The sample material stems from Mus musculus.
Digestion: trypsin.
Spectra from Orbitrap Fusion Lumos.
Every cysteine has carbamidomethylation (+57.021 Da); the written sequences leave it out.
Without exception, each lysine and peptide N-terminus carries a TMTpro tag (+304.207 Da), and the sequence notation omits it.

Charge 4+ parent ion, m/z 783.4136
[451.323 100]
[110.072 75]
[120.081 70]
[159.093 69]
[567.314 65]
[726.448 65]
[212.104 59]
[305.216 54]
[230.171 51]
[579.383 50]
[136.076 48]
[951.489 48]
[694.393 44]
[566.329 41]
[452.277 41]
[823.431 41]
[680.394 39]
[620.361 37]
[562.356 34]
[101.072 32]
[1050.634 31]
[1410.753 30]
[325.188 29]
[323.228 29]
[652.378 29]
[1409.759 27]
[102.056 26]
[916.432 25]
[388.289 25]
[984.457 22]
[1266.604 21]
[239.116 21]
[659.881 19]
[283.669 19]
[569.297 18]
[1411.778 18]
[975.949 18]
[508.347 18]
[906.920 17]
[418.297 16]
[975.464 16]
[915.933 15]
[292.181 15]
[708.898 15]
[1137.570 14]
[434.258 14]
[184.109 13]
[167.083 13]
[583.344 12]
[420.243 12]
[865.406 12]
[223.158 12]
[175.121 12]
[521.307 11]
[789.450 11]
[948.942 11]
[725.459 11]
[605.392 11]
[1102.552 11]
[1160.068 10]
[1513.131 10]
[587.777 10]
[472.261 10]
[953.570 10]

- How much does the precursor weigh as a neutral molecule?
  3129.625 Da, which is the difference m/z − 1.00728 multiplied by 4.

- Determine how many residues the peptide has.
  19 residues.

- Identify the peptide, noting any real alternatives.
  FNQEQWEYYHTHIPNIFQK [0.99]

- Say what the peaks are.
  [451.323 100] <y1+>
[110.072 75] <immonium H>
[120.081 70] <immonium F>
[159.093 69] <immonium W>
[567.314 65] <?>
[726.448 65] <y3+>
[212.104 59] <internal-PN>
[305.216 54] <intact tag>
[230.171 51] <?>
[579.383 50] <y2+>
[136.076 48] <immonium Y>
[951.489 48] <b5+>
[694.393 44] <b3+>
[566.329 41] <b2+>
[452.277 41] <b1+>
[823.431 41] <b4+>
[680.394 39] <?>
[620.361 37] <?>
[562.356 34] <y2-NH3+>
[101.072 32] <immonium Q>
[1050.634 31] <y6+>
[1410.753 30] <?>
[325.188 29] <internal-IPN>
[323.228 29] <?>
[652.378 29] <?>
[1409.759 27] <?>
[102.056 26] <immonium E>
[916.432 25] <b11++ M+1>
[388.289 25] <?>
[984.457 22] <b12++>
[1266.604 21] <b7+>
[239.116 21] <internal-HT>
[659.881 19] <?>
[283.669 19] <?>
[569.297 18] <?>
[1411.778 18] <?>
[975.949 18] <b12-NH3++>
[508.347 18] <?>
[906.920 17] <b11-H2O++>
[418.297 16] <?>
[975.464 16] <b12-H2O++>
[915.933 15] <b11++>
[292.181 15] <?>
[708.898 15] <?>
[1137.570 14] <b6+>
[434.258 14] <y8+++>
[184.109 13] <internal-PN-CO>
[167.083 13] <?>
[583.344 12] <?>
[420.243 12] <?>
[865.406 12] <b10++>
[223.158 12] <?>
[175.121 12] <?>
[521.307 11] <?>
[789.450 11] <?>
[948.942 11] <?>
[725.459 11] <?>
[605.392 11] <?>
[1102.552 11] <?>
[1160.068 10] <?>
[1513.131 10] <?>
[587.777 10] <?>
[472.261 10] <internal-PNIF>
[953.570 10] <y5+>

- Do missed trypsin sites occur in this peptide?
  Zero missed sites.